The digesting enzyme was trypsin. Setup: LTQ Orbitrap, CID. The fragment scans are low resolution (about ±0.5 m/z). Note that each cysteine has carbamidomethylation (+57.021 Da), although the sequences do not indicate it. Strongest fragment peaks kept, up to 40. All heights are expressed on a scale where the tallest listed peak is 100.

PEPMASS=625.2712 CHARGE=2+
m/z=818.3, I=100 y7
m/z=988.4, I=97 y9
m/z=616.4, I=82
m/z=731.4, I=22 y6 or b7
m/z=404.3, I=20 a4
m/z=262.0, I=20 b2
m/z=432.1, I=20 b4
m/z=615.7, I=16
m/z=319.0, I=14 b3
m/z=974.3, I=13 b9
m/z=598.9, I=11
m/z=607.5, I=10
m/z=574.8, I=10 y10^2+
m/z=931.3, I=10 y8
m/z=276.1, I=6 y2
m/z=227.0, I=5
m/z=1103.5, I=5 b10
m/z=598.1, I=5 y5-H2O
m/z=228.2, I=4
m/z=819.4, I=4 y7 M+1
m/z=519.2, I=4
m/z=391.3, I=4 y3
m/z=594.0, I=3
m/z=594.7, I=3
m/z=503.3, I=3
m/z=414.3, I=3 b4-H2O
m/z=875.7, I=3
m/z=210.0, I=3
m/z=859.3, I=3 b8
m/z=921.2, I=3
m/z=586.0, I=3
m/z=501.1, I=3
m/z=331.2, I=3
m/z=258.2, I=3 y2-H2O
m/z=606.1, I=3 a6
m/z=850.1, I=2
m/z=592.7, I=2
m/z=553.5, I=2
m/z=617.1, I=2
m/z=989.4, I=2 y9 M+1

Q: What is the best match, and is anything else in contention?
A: TCGISDPQDEK (firm)

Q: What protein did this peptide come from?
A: Flavodoxin (CLNEO_02950, A0A136WIZ0, Anaerotignum neopropionicum), residues 78 to 88.

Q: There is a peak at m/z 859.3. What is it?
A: The ion b8 accounts for m/z 859.3: the first 8 residues (TCGISDPQ), charge 1+.

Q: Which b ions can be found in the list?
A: b2, b3, b4, b8, b9 and b10.